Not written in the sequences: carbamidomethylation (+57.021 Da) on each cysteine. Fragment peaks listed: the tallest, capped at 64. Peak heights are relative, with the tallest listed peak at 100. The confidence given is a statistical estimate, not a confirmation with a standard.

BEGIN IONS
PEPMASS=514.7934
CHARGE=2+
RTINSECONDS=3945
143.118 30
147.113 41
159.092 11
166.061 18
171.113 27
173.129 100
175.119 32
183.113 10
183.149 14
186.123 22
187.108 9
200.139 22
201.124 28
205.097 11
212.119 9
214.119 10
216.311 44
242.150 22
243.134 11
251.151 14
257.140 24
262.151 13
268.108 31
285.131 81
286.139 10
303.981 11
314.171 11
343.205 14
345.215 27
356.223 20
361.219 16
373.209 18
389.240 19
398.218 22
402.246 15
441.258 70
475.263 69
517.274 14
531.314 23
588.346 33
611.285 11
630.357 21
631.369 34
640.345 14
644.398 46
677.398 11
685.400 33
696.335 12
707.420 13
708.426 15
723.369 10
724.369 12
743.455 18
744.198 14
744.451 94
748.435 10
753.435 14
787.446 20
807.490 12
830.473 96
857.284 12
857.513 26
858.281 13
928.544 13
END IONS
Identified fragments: y1 (147.113); y3 (389.240); y5 (631.369); y6 (744.451); y7++ (441.258); b2 (285.131); b3 (398.218); b5 (640.345); b6 (753.435); a2 (257.140)
Putative peptide: FHLLELEK
Reliability: 0.99
Other possibilities: -
Formula: C49H77N11O13
Calculated mass: 1027.5702 Da
Precursor error: +2.0 ppm
Share of listed intensity explained: 26%
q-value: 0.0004

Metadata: Source species: Bos taurus. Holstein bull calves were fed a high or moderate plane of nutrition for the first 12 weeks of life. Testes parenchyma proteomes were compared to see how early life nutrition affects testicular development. Enzyme: trypsin. Mass spectrometer: Q Exactive. Fragmentation method: HCD.